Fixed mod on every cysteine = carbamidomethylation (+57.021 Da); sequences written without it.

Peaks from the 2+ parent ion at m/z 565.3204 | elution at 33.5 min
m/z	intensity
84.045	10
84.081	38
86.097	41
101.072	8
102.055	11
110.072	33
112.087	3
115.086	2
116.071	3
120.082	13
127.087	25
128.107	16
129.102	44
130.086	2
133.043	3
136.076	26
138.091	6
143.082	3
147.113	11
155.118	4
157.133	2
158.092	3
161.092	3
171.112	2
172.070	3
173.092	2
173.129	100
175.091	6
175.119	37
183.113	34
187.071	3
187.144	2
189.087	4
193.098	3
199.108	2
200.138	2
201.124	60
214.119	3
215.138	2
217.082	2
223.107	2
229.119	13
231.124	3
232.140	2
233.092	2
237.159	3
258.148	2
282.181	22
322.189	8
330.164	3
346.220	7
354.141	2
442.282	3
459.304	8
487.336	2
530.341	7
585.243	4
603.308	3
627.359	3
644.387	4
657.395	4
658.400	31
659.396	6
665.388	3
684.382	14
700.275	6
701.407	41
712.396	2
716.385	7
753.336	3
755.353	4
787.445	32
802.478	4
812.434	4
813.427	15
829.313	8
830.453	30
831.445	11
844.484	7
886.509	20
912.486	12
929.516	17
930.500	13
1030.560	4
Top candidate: VTVEGNALK[Carbamyl]R (prob. 90%)
Chemical formula: C47H84N16O16 | Intensity explained: 52% | Backbone bonds with an ion: 9 of 9 | From protein: Uncharacterized protein (DPMN_118122, A0A9D4JN80) | Measured neutral mass: 1128.626 Da
Fragment assignments: 84.045 [immonium E-H2O], 86.097 [immonium L/I], 102.055 [immonium E], 112.087 [immonium R-NH3], 158.092 [y1-NH3], 172.070 [int(GN)], 173.129 [a2], 175.119 [y1], 183.113 [b2-H2O], 187.071 [int(EG)], 201.124 [b2], 229.119 [int(VE)], 282.181 [b3-H2O], 330.164 [int(TVE)], 346.220 [y2], 442.282 [y3-NH3], 459.304 [y3], 530.341 [y4], 627.359 [y5-NH3], 644.387 [y5], 684.382 [y6-NH3], 701.407 [y6], 812.434 [y7-H2O], 813.427 [y7-NH3], 830.453 [y7], 912.486 [y8-NH3], 929.516 [y8], 1030.560 [y9]

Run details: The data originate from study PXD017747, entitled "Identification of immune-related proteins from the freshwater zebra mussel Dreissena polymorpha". Sample organism: Dreissena polymorpha. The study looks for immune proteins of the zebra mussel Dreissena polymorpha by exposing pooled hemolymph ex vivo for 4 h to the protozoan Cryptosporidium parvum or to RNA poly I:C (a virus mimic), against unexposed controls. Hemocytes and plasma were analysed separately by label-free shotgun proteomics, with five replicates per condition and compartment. Proteins were cut into peptides with trypsin. Instrument: Q Exactive HF.